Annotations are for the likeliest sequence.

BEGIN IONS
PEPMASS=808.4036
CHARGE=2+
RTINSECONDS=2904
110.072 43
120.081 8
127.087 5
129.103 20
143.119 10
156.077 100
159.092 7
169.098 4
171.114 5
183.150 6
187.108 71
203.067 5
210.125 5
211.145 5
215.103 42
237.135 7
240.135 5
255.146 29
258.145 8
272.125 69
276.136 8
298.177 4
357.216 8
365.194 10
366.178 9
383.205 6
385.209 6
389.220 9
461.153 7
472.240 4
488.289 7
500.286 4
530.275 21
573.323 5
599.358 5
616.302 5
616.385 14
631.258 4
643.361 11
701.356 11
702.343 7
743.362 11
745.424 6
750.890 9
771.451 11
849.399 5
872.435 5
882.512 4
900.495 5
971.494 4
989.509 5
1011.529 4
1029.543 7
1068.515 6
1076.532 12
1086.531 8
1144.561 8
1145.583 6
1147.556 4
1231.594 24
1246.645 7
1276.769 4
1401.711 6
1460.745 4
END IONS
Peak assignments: imm(H) = 110.072, imm(F) = 120.081, internal GL-28 = 143.119, y_1 = 156.077, internal GL = 171.114, a_2 = 187.108, internal SD = 203.067, b_2 = 215.103, y_2-18 = 237.135, internal EK-18 = 240.135, y_2 = 255.146, internal EK = 258.145, b_3 = 272.125, internal FQ = 276.136, a_4 = 357.216, y_3-18 = 365.194, y_3-17 = 366.178, y_3 = 383.205, b_4 = 385.209, internal LFQ = 389.220, internal SDEE = 461.153, b_5 = 472.240, internal LFQV = 488.289, y_4 = 530.275, y_10^2+ = 616.302, y_5 = 643.361, y_12^2+ = 701.356, y_13^2+ = 750.890, y_6 = 771.451, y_7 = 900.495, y_8-18 = 1011.529, y_8 = 1029.543, b_10-18 = 1068.515, b_10 = 1086.531, y_9 = 1144.561, y_10 = 1231.594, y_12 = 1401.711, b_13 = 1460.745
Peptide candidates:
- DVGLSDEEKLFQVH (very strong, 99%)
Bond coverage: 13 of 13
Protein: Transmembrane and coiled-coil domain-containing protein 3 (TMCO3, Q6UWJ1)
Protein positions: 81-94
Organism: Homo sapiens
Order not fixed by the main ion series: none

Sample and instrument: The sample material stems from Homo sapiens. Fragmentation mode: HCD.